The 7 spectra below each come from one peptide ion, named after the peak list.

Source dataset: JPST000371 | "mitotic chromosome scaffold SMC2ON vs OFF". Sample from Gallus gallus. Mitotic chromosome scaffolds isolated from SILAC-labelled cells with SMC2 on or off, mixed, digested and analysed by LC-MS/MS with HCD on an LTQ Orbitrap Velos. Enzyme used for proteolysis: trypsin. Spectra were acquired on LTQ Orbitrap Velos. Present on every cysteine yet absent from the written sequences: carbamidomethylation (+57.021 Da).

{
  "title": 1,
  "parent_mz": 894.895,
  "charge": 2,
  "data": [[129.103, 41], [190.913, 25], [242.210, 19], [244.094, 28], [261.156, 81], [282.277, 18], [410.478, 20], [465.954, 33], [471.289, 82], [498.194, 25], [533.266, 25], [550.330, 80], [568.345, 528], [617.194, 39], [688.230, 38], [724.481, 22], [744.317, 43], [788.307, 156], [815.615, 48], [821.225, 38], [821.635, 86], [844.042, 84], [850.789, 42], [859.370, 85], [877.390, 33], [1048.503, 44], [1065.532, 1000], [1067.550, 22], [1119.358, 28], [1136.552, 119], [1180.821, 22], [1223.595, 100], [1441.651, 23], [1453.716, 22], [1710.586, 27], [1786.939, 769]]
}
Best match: SSSSGCSAPDGNNPPLNK
Probability correct: 0.90
Other possibilities: -
Marked peaks: {"y1-H2O": 129.103, "b3-H2O": 244.094, "y2": 261.156, "y4": 471.289, "int PDGNN": 498.194, "y10^2+": 533.266, "y5": 568.345, "y10-NH3": 1048.503, "y10": 1065.532, "y11": 1136.552, "y12": 1223.595}

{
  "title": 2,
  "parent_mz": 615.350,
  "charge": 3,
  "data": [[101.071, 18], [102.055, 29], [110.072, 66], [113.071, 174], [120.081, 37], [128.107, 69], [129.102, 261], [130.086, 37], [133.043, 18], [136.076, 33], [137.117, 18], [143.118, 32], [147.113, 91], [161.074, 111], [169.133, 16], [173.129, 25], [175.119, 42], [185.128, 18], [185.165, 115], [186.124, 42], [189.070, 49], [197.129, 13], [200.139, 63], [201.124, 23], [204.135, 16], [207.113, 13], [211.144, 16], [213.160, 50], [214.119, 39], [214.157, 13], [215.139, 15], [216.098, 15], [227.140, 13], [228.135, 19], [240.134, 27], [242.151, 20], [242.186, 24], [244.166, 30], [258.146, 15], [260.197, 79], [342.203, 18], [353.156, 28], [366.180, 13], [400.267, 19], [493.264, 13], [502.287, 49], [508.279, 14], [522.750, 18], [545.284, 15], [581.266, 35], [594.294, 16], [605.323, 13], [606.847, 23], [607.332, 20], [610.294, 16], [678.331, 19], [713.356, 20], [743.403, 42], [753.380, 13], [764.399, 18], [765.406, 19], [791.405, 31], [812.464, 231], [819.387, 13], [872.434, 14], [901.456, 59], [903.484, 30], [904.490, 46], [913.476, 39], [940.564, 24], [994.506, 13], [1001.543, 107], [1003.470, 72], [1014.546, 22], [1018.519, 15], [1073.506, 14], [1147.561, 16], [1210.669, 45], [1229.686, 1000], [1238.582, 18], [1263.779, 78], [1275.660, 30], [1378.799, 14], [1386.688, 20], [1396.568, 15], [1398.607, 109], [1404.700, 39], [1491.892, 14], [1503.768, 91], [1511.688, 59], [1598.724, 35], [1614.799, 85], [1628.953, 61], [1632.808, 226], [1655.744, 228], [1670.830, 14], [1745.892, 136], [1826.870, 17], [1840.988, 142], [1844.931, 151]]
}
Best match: TNHLDPLLKPVSKPER
Probability correct: 0.90
Other possibilities: -
Marked peaks: {"Imm-E": 102.055, "Imm-H": 110.072, "y1": 175.119, "b2": 216.098, "b3": 353.156, "b9-NH3^2+": 508.279, "b5": 581.266, "b7": 791.405, "y7": 812.464, "b8": 904.490, "y8": 940.564, "y11": 1263.779, "y12": 1378.799, "y13": 1491.892, "y14": 1628.953}

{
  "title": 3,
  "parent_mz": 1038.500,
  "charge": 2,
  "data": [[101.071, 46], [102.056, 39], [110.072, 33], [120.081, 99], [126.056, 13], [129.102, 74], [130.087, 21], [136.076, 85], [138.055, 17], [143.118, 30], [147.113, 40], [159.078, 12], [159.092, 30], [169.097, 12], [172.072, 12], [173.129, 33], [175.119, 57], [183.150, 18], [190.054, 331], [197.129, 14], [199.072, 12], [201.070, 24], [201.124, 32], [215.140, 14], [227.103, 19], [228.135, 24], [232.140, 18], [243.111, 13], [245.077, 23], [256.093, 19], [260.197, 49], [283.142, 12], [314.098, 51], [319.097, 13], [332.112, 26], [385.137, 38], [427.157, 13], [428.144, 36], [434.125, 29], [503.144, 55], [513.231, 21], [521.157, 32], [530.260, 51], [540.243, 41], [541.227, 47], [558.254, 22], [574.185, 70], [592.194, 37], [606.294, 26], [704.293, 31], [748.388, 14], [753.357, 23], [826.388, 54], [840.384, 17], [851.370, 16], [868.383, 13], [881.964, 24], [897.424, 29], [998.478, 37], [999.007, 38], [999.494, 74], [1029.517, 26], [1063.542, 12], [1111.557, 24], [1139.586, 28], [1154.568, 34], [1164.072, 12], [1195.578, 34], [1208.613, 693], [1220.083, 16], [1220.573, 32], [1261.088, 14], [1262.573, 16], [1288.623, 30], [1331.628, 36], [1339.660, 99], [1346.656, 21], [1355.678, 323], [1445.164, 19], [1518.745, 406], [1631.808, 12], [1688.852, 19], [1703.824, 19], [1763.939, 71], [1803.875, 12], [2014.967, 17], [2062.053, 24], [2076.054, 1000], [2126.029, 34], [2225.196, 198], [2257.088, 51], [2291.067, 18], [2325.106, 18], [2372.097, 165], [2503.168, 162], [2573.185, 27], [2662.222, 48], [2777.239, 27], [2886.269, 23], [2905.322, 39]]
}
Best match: NGTDGIYFPLTASSCLFGR
Probability correct: 0.99
Other possibilities: -
Marked peaks: {"Imm-F": 120.081, "Imm-Y": 136.076, "b2": 172.072, "y1": 175.119, "y2": 232.140, "b3-NH3": 256.093, "b5-H2O": 427.157, "b5-NH3": 428.144, "a6": 530.260, "b6-H2O": 540.243, "b6-NH3": 541.227, "b6": 558.254, "b7-NH3": 704.293, "y7": 826.388, "a8": 840.384, "b8": 868.383, "y8": 897.424, "y9": 998.478, "y10": 1111.557, "y11": 1208.613, "y12": 1355.678, "y13": 1518.745, "y15": 1688.852, "y16": 1803.875}

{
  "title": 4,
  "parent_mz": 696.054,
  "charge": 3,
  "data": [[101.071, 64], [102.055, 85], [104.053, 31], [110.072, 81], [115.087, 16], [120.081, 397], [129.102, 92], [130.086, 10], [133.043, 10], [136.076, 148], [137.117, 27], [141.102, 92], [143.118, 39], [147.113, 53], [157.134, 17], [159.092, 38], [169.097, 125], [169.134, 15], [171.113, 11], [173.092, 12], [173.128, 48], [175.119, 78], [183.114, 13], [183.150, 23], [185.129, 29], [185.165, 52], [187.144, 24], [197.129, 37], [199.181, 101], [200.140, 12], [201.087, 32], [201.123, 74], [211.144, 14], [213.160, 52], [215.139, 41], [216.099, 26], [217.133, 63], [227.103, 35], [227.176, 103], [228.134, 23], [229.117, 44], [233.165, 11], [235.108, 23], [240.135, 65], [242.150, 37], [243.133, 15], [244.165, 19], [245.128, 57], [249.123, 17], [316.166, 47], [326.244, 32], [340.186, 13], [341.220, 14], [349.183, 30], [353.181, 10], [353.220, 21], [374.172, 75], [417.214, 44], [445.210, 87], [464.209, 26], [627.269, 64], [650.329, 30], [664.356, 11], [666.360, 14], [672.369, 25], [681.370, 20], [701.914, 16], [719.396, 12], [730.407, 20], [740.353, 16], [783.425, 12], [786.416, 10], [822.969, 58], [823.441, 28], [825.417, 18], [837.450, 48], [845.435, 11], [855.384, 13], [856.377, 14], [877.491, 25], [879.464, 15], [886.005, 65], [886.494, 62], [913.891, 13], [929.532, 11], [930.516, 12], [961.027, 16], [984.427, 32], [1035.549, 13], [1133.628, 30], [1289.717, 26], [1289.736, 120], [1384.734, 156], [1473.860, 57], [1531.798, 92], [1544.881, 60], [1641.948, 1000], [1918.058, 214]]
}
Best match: APFEPAALPELLPVFYRR
Probability correct: 0.90
Other possibilities: -
Marked peaks: {"Imm-E": 102.055, "Imm-F": 120.081, "Imm-Y": 136.076, "a2": 141.102, "int AL-CO": 157.134, "b2": 169.097, "int PV-CO": 169.134, "y1": 175.119, "int LP-CO": 183.150, "int AL": 185.129, "int PV": 197.129, "int LL-CO": 199.181, "int LP": 211.144, "int EL-CO": 215.139, "int PF-CO": 217.133, "int EP": 227.103, "int LL": 227.176, "int PAA": 240.135, "int EL": 243.133, "int PF": 245.128, "b3": 316.166, "int LPE": 340.186, "int PAAL": 353.220, "int PFE": 374.172, "a4": 417.214, "b4": 445.210, "y11^2+": 701.914, "y15-NH3^2+": 877.491, "y15^2+": 886.005, "y10": 1289.736, "y12": 1473.860, "y14": 1641.948, "y16": 1918.058}

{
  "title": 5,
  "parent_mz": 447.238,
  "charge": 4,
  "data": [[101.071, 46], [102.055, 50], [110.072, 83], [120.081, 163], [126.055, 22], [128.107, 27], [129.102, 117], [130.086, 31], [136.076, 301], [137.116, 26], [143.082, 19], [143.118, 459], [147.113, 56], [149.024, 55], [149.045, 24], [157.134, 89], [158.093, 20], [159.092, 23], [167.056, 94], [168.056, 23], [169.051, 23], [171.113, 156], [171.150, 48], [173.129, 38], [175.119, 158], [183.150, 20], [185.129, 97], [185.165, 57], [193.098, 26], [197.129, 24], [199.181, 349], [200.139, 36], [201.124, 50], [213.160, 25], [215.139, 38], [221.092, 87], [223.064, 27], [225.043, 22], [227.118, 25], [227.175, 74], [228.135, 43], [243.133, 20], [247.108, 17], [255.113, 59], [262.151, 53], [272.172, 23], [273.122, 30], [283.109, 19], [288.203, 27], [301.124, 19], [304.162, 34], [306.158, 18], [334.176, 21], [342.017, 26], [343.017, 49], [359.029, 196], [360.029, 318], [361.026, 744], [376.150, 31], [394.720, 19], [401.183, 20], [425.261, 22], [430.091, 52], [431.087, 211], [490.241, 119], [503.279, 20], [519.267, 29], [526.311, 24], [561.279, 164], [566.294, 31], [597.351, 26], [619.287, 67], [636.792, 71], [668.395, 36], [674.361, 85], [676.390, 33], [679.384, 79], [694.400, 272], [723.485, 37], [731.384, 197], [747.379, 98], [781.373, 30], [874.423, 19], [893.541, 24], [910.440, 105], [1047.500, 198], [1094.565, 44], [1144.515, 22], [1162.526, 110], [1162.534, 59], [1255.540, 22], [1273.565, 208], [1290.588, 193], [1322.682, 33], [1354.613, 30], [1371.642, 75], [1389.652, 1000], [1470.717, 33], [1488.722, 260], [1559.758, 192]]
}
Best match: IIAVVQDHYKEWER
Probability correct: 0.99
Other possibilities: -
Marked peaks: {"Imm-Q": 101.071, "Imm-E": 102.055, "Imm-H": 110.072, "Imm-Y": 136.076, "int AV-CO": 143.118, "int IA-CO": 157.134, "y1-NH3": 158.093, "Imm-W": 159.092, "int AV": 171.113, "y1": 175.119, "int IA": 185.129, "a2": 199.181, "int VQ-CO": 200.139, "b2": 227.175, "int VQ": 228.135, "y2": 304.162, "y3": 490.241, "y4": 619.287, "y9-H2O^2+": 636.792, "y5": 747.379, "y6": 910.440, "y7": 1047.500, "y8-H2O": 1144.515, "y8": 1162.526, "y9-NH3": 1273.565, "y9": 1290.588, "y10-H2O": 1371.642, "y10": 1389.652, "y11-H2O": 1470.717, "y11": 1488.722, "y12": 1559.758}

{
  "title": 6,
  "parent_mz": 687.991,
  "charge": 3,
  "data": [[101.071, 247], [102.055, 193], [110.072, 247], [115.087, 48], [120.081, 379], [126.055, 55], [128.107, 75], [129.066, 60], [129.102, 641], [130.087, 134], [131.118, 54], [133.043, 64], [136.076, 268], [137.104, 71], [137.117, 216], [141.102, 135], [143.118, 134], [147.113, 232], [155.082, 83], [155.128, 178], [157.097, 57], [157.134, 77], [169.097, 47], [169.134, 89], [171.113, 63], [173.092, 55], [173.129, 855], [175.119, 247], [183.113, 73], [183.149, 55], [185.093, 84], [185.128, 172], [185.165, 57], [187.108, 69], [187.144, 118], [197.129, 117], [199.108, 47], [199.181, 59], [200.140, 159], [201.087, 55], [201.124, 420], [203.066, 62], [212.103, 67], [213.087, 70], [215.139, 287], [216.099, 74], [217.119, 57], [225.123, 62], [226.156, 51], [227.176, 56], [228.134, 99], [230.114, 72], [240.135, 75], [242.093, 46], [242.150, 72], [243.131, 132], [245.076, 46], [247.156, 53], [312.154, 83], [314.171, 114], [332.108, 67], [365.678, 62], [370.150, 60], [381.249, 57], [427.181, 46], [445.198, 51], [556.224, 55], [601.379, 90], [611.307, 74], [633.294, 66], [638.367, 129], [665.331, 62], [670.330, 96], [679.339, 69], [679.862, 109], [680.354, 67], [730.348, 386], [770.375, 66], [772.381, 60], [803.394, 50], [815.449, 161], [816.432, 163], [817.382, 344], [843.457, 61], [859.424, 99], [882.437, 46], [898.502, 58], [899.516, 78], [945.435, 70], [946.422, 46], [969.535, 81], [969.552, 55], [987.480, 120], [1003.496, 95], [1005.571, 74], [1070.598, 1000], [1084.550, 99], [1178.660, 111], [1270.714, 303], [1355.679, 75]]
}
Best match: EISDEIVTETQSPTNNER
Probability correct: 0.90
Other possibilities: -
Marked peaks: {"Imm-Q": 101.071, "a1": 102.055, "y1": 175.119, "a2": 215.139, "b2-H2O": 225.123, "b2": 243.131, "b3-H2O": 312.154, "y6^2+": 365.678, "b4-H2O": 427.181, "b4": 445.198, "b5-H2O": 556.224, "y5": 633.294, "y6": 730.348, "y7": 817.382, "y8": 945.435}

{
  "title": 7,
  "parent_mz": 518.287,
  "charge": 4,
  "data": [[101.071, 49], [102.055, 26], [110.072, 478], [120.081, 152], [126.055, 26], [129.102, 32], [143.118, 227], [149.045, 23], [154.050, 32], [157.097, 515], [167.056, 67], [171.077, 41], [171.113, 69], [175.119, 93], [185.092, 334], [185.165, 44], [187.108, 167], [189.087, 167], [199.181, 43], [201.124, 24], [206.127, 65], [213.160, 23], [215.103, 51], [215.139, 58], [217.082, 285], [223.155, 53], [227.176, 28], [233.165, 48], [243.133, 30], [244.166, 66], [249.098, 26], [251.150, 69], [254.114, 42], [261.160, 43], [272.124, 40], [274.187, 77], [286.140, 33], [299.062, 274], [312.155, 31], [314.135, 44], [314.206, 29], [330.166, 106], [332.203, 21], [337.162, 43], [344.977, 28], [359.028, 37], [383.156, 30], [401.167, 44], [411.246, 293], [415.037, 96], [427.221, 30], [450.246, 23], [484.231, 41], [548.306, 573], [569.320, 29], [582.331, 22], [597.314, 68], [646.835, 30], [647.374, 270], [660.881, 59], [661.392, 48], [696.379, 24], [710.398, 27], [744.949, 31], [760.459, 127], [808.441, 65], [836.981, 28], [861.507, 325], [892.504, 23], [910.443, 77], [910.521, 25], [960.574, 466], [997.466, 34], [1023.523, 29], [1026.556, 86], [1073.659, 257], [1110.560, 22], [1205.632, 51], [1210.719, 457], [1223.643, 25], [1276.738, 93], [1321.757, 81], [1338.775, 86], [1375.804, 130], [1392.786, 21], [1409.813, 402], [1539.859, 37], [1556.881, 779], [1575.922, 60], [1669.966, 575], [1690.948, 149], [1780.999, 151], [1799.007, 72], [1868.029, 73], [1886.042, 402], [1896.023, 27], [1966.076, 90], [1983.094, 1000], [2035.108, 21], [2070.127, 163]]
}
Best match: SPSELFAQHIVTIVHHVR
Probability correct: 0.99
Other possibilities: -
Marked peaks: {"Imm-Q": 101.071, "Imm-E": 102.055, "Imm-H": 110.072, "Imm-F": 120.081, "a2": 157.097, "y1": 175.119, "b2": 185.092, "int IV-CO": 185.165, "int SE-CO": 189.087, "int VT": 201.124, "y3^2+": 206.127, "int IV": 213.160, "int TI": 215.139, "int SE": 217.082, "int HI-CO": 223.155, "int LF-CO": 233.165, "int EL": 243.133, "int HI": 251.150, "b3-H2O": 254.114, "int LF": 261.160, "b3": 272.124, "y2": 274.187, "int SEL-H2O": 312.155, "int PSE": 314.135, "int IVT": 314.206, "int SEL": 330.166, "int AQH": 337.162, "b4-H2O": 383.156, "b4": 401.167, "y3": 411.246, "int PSEL": 427.221, "int AQHI": 450.246, "int FAQH": 484.231, "y4": 548.306, "b12-H2O^2+": 646.835, "y5": 647.374, "y11-H2O^2+": 660.881, "y6": 760.459, "y7": 861.507, "y8": 960.574, "b9": 997.466, "y9": 1073.659, "b10": 1110.560, "y10": 1210.719, "y11-NH3": 1321.757, "y11": 1338.775, "y12-NH3": 1392.786, "y12": 1409.813, "y13-NH3": 1539.859, "y13": 1556.881, "y14": 1669.966, "y15-H2O": 1780.999, "y15": 1799.007, "y16-H2O": 1868.029, "y16": 1886.042, "b17": 1896.023, "y17-NH3": 1966.076, "y17": 1983.094, "parent": 2070.127}